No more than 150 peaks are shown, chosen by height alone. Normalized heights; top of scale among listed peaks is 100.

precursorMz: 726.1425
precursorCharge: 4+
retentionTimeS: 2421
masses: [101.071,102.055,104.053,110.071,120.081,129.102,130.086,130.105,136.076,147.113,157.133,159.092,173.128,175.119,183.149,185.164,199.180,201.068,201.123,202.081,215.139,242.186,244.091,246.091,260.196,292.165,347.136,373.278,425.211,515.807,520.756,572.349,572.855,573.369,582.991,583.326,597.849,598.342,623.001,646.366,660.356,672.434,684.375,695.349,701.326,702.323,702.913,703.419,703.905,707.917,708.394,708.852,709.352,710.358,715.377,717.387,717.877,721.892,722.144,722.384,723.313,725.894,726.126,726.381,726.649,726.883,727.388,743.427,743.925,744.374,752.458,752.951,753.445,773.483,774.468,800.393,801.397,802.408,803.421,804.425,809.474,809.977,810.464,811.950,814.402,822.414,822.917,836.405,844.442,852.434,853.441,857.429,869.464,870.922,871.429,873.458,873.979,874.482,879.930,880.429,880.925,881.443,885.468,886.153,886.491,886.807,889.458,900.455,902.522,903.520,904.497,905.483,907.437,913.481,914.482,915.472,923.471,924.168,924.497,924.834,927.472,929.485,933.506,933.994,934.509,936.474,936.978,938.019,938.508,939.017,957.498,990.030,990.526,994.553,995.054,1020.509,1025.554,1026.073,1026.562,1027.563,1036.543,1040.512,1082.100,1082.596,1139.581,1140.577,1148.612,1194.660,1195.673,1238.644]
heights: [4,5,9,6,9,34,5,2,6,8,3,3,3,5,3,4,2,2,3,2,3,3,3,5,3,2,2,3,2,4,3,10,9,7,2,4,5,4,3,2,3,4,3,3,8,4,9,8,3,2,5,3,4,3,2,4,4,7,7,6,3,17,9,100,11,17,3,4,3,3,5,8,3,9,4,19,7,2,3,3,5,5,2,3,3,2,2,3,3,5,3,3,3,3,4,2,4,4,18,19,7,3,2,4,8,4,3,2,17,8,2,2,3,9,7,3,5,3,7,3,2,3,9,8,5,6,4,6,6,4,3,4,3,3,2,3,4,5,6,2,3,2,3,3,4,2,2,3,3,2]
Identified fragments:
| m/z | ion |
|---|---|
| 147.113 | y1 |
| 260.196 | y2 |
| 373.278 | y3 |
| 573.369 | y5 |
| 672.434 | y6 |
| 773.483 | y7 |
| 902.522 | y8 |
| 515.807 | y9^2 |
| 572.349 | y10^2 |
| 707.917 | y13^2 |
| 743.427 | y14^2 |
| 811.950 | y15^2 |
| 869.464 | y16^2 |
| 933.506 | y18^2 |
| 990.030 | y19^2 |
| 660.356 | y19^3 |
| 1025.554 | y20^2 |
| 1082.100 | y21^2 |
| 886.153 | y25^3 |
| 924.168 | y26^3 |
| 246.091 | b2 |
| 347.136 | b3 |
| 852.434 | b7 |
| 923.471 | b8 |
| 1036.543 | b9 |
| 708.852 | b13^2 |
| 744.374 | b14^2 |
| 822.414 | b16^2 |
| 879.930 | b17^2 |
| 936.474 | b18^2 |
| 881.443 | b25^3 |
| 129.102 | y1-H2O |
| 130.086 | y1-NH3 |
| 242.186 | y2-H2O |
| 924.497 | y18-H2O^2 |
| 870.922 | b17-H2O^2 |
| 871.429 | b17-NH3^2 |
| 927.472 | b18-H2O^2 |
| 721.892 | precursor-NH3^4 |
| 173.128 | TV-CO internal |
| 201.123 | TV internal |
| 244.091 | GAD internal |
| 292.165 | YK internal |
| 102.055 | imm. E |
| 104.053 | imm. M |
| 110.071 | imm. H |
| 136.076 | imm. Y |
| 130.105 | y1-H2O M+1 |
| 572.855 | y10^2 M+1 |
| 709.352 | b13^2 M+1 |
| 722.144 | precursor-NH3^4 M+1 |
| 743.925 | y14^2 M+1 |
| 822.917 | b16^2 M+1 |
| 853.441 | b7 M+1 |
| 880.429 | b17^2 M+1 |
| 880.925 | b17^2 M+2 |
| 886.491 | y25^3 M+1 |
| 903.520 | y8 M+1 |
| 936.978 | b18^2 M+1 |
| 990.526 | y19^2 M+1 |
| 1082.596 | y21^2 M+1 |
Candidates:
#1 MNTTYKIAIGADHAGVDLKETVAELLK | confident
Mods: none; Formula: C128H213N33O41S; Theoretical neutral mass: 2900.5317 Da; Backbone bonds with an ion: 21 of 26; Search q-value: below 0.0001; Protein match: Serine hydroxymethyltransferase (glyA, B2UM06); Taxon: Akkermansia muciniphila; Precursor neutral mass: 2900.541 Da; Order taken from the database: T4-K6, G10-A11, G15-V16, A23-E24
Apparently also in the isolation window: IARVPSKEEIAPIVNEQLIVEFYSR, 4+, precursor 725.91. Ions: y1 175.119, y3 425.211, y5 701.326, y6 800.393, y7 913.481, y8 1026.562

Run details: The analysed material came from Akkermansia muciniphila ATCC BAA-835. Sample conditions: strain: MucT (ATCC BAA-835); material: cells; medium: basal medium; treatment: vehicle control; time: 21 h. Protein cleavage by trypsin. Acquisition details: instrument Orbitrap Exploris 480, fragmentation HCD.